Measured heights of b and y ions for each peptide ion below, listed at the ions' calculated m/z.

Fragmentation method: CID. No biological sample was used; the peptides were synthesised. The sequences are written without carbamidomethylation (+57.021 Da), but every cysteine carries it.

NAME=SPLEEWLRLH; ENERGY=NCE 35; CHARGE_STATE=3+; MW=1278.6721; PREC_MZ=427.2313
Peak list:
MZ:156.077 | intensity:6 | label:y1 / MZ:185.092 | intensity:13 | label:b2 / MZ:269.161 | intensity:2 | label:y2 / MZ:269.677 | intensity:3 | label:y4^2+ / MZ:298.176 | intensity:8 | label:b3 /
MZ:362.716 | intensity:10 | label:y5^2+ / MZ:491.759 | intensity:22 | label:y7^2+ / MZ:506.267 | intensity:6 | label:b8^2+ / MZ:538.346 | intensity:5 | label:y4 / MZ:548.301 | intensity:100 | label:y8^2+ /
MZ:556.261 | intensity:3 | label:b5 / MZ:562.809 | intensity:5 | label:b9^2+ / MZ:596.827 | intensity:14 | label:y9^2+ / MZ:724.425 | intensity:2 | label:y5

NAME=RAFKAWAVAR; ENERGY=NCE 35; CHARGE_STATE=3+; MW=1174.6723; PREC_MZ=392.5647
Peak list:
MZ:175.119 | intensity:13 | label:y1 / MZ:228.146 | intensity:2 | label:b2 / MZ:246.156 | intensity:7 | label:y2 / MZ:252.158 | intensity:2 | label:b4^2+ / MZ:287.677 | intensity:27 | label:b5^2+ /
MZ:301.674 | intensity:9 | label:y5^2+ / MZ:337.193 | intensity:7 | label:y6^2+ / MZ:345.224 | intensity:40 | label:y3 / MZ:375.214 | intensity:18 | label:b3 / MZ:380.716 | intensity:18 | label:b6^2+ /
MZ:401.240 | intensity:2 | label:y7^2+ / MZ:416.262 | intensity:100 | label:y4 / MZ:465.769 | intensity:3 | label:b8^2+ / MZ:501.288 | intensity:3 | label:b9^2+ / MZ:503.309 | intensity:40 | label:b4 /
MZ:510.293 | intensity:7 | label:y9^2+ / MZ:574.346 | intensity:19 | label:b5 / MZ:602.341 | intensity:33 | label:y5 / MZ:673.378 | intensity:9 | label:y6

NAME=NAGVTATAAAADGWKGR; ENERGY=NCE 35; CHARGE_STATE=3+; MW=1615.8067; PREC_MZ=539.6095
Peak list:
MZ:186.087 | intensity:9 | label:b2 / MZ:243.109 | intensity:8 | label:b3 / MZ:302.172 | intensity:1 | label:y5^2+ / MZ:342.177 | intensity:11 | label:b4 / MZ:443.225 | intensity:2 | label:b5 /
MZ:466.241 | intensity:2 | label:y9^2+ / MZ:501.759 | intensity:4 | label:y10^2+ / MZ:514.262 | intensity:1 | label:b6 / MZ:552.283 | intensity:5 | label:y11^2+ / MZ:587.802 | intensity:10 | label:y12^2+ /
MZ:638.326 | intensity:52 | label:y13^2+ / MZ:687.860 | intensity:12 | label:y14^2+ / MZ:716.371 | intensity:100 | label:y15^2+ / MZ:751.889 | intensity:3 | label:y16^2+ / MZ:757.384 | intensity:15 | label:b9

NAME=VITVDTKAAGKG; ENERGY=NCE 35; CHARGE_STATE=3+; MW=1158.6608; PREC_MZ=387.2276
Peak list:
MZ:202.119 | intensity:1 | label:y5^2+ / MZ:213.160 | intensity:36 | label:b2 / MZ:314.207 | intensity:3 | label:b3 / MZ:316.690 | intensity:100 | label:y7^2+ / MZ:332.193 | intensity:2 | label:y4 /
MZ:374.203 | intensity:3 | label:y8^2+ / MZ:403.230 | intensity:7 | label:y5 / MZ:423.738 | intensity:11 | label:y9^2+ / MZ:474.261 | intensity:66 | label:y10^2+ / MZ:528.303 | intensity:14 | label:b5 /
MZ:531.325 | intensity:21 | label:y6 / MZ:632.373 | intensity:1 | label:y7 / MZ:747.400 | intensity:5 | label:y8

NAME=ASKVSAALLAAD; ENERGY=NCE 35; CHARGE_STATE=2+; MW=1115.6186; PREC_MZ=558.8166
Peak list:
MZ:205.082 | intensity:14 | label:y2 / MZ:276.119 | intensity:11 | label:y3 / MZ:287.171 | intensity:5 | label:b3 / MZ:364.719 | intensity:2 | label:b8^2+ / MZ:386.240 | intensity:7 | label:b4 /
MZ:389.203 | intensity:26 | label:y4 / MZ:421.261 | intensity:18 | label:b9^2+ / MZ:456.779 | intensity:100 | label:b10^2+ / MZ:473.272 | intensity:12 | label:b5 / MZ:479.782 | intensity:4 | label:y10^2+ /
MZ:492.298 | intensity:74 | label:b11^2+ / MZ:502.287 | intensity:20 | label:y5 / MZ:523.298 | intensity:6 | label:y11^2+ / MZ:544.309 | intensity:16 | label:b6 / MZ:573.324 | intensity:6 | label:y6 /
MZ:615.346 | intensity:23 | label:b7 / MZ:644.361 | intensity:10 | label:y7 / MZ:728.430 | intensity:41 | label:b8 / MZ:731.393 | intensity:24 | label:y8 / MZ:830.462 | intensity:4 | label:y9 /
MZ:841.514 | intensity:39 | label:b9 / MZ:912.551 | intensity:42 | label:b10 / MZ:958.557 | intensity:2 | label:y10 / MZ:983.588 | intensity:2 | label:b11

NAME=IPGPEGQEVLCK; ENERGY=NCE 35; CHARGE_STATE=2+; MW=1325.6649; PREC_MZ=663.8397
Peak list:
MZ:307.143 | intensity:6 | label:y2 / MZ:420.228 | intensity:6 | label:y3 / MZ:481.734 | intensity:2 | label:y8^2+ / MZ:494.261 | intensity:2 | label:b5 / MZ:519.296 | intensity:5 | label:y4 /
MZ:530.261 | intensity:10 | label:y9^2+ / MZ:551.282 | intensity:2 | label:b6 / MZ:558.771 | intensity:12 | label:y10^2+ / MZ:607.298 | intensity:100 | label:y11^2+ / MZ:648.339 | intensity:3 | label:y5 /
MZ:776.397 | intensity:2 | label:y6 / MZ:808.384 | intensity:4 | label:b8 / MZ:833.419 | intensity:9 | label:y7 / MZ:907.452 | intensity:7 | label:b9 / MZ:962.461 | intensity:2 | label:y8 /
MZ:1020.536 | intensity:8 | label:b10 / MZ:1059.514 | intensity:4 | label:y9 / MZ:1116.535 | intensity:11 | label:y10 / MZ:1180.567 | intensity:3 | label:b11

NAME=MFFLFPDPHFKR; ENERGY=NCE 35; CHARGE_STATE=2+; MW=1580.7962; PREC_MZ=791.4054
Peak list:
MZ:279.116 | intensity:6 | label:b2 / MZ:426.185 | intensity:25 | label:b3 / MZ:448.741 | intensity:3 | label:y7^2+ / MZ:450.282 | intensity:2 | label:y3 / MZ:522.275 | intensity:5 | label:y8^2+ /
MZ:539.269 | intensity:14 | label:b4 / MZ:578.817 | intensity:3 | label:y9^2+ / MZ:652.351 | intensity:17 | label:y10^2+ / MZ:684.394 | intensity:100 | label:y5 / MZ:686.337 | intensity:26 | label:b5 /
MZ:725.885 | intensity:2 | label:y11^2+ / MZ:783.390 | intensity:7 | label:b6 / MZ:799.421 | intensity:2 | label:y6 / MZ:896.474 | intensity:77 | label:y7 / MZ:898.417 | intensity:11 | label:b7 /
MZ:1043.542 | intensity:32 | label:y8 / MZ:1132.528 | intensity:1 | label:b9 / MZ:1156.626 | intensity:6 | label:y9 / MZ:1279.597 | intensity:1 | label:b10 / MZ:1303.695 | intensity:3 | label:y10 /
MZ:1407.692 | intensity:3 | label:b11

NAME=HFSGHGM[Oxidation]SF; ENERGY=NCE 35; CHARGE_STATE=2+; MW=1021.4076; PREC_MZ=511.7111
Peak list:
MZ:166.086 | intensity:6 | label:y1 / MZ:253.118 | intensity:10 | label:y2 / MZ:283.627 | intensity:6 | label:b5^2+ / MZ:285.135 | intensity:45 | label:b2 / MZ:312.138 | intensity:16 | label:b6^2+ /
MZ:372.167 | intensity:6 | label:b3 / MZ:385.656 | intensity:81 | label:b7^2+ / MZ:400.154 | intensity:10 | label:y3 / MZ:429.188 | intensity:100 | label:b4 / MZ:443.182 | intensity:6 | label:y8^2+ /
MZ:457.175 | intensity:16 | label:y4 / MZ:566.247 | intensity:35 | label:b5 / MZ:594.234 | intensity:6 | label:y5 / MZ:623.268 | intensity:6 | label:b6 / MZ:651.255 | intensity:6 | label:y6 /
MZ:738.288 | intensity:45 | label:y7 / MZ:770.304 | intensity:10 | label:b7 / MZ:857.336 | intensity:10 | label:b8 / MZ:885.356 | intensity:26 | label:y8

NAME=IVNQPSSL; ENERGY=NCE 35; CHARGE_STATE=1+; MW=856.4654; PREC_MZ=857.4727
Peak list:
MZ:306.166 | intensity:3 | label:y3 / MZ:327.203 | intensity:10 | label:b3 / MZ:403.219 | intensity:100 | label:y4 / MZ:455.261 | intensity:96 | label:b4 / MZ:531.277 | intensity:17 | label:y5 /
MZ:552.314 | intensity:7 | label:b5 / MZ:639.346 | intensity:19 | label:b6 / MZ:645.320 | intensity:37 | label:y6 / MZ:726.378 | intensity:56 | label:b7 / MZ:744.389 | intensity:25 | label:y7

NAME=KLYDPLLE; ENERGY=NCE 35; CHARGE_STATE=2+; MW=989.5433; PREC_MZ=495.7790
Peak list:
MZ:148.060 | intensity:17 | label:y1 / MZ:242.186 | intensity:2 | label:b2 / MZ:261.145 | intensity:34 | label:y2 / MZ:365.710 | intensity:5 | label:b6^2+ / MZ:405.250 | intensity:26 | label:b3 /
MZ:422.252 | intensity:39 | label:b7^2+ / MZ:471.281 | intensity:17 | label:y4 / MZ:520.277 | intensity:17 | label:b4 / MZ:586.308 | intensity:10 | label:y5 / MZ:617.329 | intensity:1 | label:b5 /
MZ:730.413 | intensity:66 | label:b6 / MZ:749.372 | intensity:3 | label:y6 / MZ:843.497 | intensity:100 | label:b7